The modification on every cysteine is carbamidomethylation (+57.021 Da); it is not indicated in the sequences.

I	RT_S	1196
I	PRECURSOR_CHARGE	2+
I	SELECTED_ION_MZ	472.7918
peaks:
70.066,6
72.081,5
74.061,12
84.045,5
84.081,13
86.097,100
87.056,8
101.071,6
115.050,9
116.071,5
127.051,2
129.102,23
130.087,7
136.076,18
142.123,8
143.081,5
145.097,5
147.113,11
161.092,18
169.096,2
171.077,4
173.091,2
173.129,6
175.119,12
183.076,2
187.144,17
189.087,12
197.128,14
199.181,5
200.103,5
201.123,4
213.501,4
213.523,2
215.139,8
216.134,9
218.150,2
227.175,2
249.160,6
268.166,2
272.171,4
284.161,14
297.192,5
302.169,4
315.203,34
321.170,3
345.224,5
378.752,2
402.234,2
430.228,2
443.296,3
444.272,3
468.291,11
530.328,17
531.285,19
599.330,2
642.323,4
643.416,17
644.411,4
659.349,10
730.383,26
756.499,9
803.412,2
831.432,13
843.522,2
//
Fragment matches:
| m/z | ion |
|---|---|
| 147.113 | y1 |
| 218.150 | y2 |
| 315.203 | y3 |
| 443.296 | y4 |
| 530.328 | y5 |
| 643.416 | y6 |
| 756.499 | y7 |
| 378.752 | y7++ |
| 843.522 | y8 |
| 189.087 | b2 |
| 302.169 | b3 |
| 129.102 | y1-H2O |
| 130.087 | y1-NH3 |
| 201.123 | y2-NH3 |
| 297.192 | y3-H2O |
| 171.077 | b2-H2O |
| 284.161 | b3-H2O |
| 74.061 | a1 |
| 161.092 | a2 |
| 169.096 | int PA |
| 199.181 | int LL-CO |
| 216.134 | int SK |
| 227.175 | int LL |
| 70.066 | Imm-P |
| 84.081 | Imm-K-NH3 |
| 86.097 | Imm-L/I |
Peptide call: TSLLSKPAK
Estimated probability: 0.99
Runners-up: none
Modified residues: none; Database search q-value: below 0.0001; Protein match: Microtubule-associated protein futsch (DPMN_103399, A0A9D4H9P8); Order not fixed by the main ion series: none

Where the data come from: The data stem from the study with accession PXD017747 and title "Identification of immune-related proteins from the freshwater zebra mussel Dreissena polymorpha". organism=Dreissena polymorpha. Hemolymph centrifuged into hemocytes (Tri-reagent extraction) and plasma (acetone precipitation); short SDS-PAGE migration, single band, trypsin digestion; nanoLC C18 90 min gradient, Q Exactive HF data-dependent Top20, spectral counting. Digestion protease: trypsin. Tandem mass spectra were obtained on Q Exactive HF.